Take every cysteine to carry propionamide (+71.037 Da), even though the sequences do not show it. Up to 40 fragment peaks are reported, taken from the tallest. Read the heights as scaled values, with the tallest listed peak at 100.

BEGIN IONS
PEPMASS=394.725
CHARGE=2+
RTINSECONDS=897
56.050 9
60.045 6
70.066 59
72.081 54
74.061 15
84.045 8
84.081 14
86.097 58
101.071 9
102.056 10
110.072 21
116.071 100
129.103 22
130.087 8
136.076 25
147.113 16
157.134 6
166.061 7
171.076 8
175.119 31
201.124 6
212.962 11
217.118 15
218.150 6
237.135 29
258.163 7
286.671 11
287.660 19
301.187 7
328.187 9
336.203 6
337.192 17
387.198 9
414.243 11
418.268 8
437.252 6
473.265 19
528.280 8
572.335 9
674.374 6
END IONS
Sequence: VHVHVTP
Match confidence: fairly high
Modifications: none
Share of listed intensity explained: 53%
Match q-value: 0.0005
Source protein: Sulfite oxidase, mitochondrial (SUOX, Q3MHX0)
Protein positions: 541-547
Neutral mass: 787.435 Da
Residues whose order the peaks leave open: V1-H2
Fragment ions: {"y1": 116.071, "y2": 217.118, "b2": 237.135, "b3": 336.203, "b4": 473.265, "b5": 572.335, "b5^2+": 286.671, "b6^2+": 337.192, "b6-H2O^2+": 328.187, "VT internal": 201.124, "VHVT internal": 437.252, "immonium P": 70.066, "immonium V": 72.081, "immonium T": 74.061, "immonium H": 110.072}

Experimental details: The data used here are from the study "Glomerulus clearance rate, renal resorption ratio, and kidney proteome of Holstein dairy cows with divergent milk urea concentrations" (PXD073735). Sample origin: Bos taurus. Kidney cortex and medulla powder was lysed, separated by SDS-PAGE, and each lane cut into 10 slices for in-gel trypsin digestion. Peptides were run on EASY-nLC 1200 C18 nanoLC with a Q Exactive HF Orbitrap; slice data merged per animal. The sample: strain: German Holstein; material: kidney cortex and medulla; medium: total mixed ration, 15% crude protein. Protein cleavage by trypsin. The mass spectrometer was Q Exactive HF.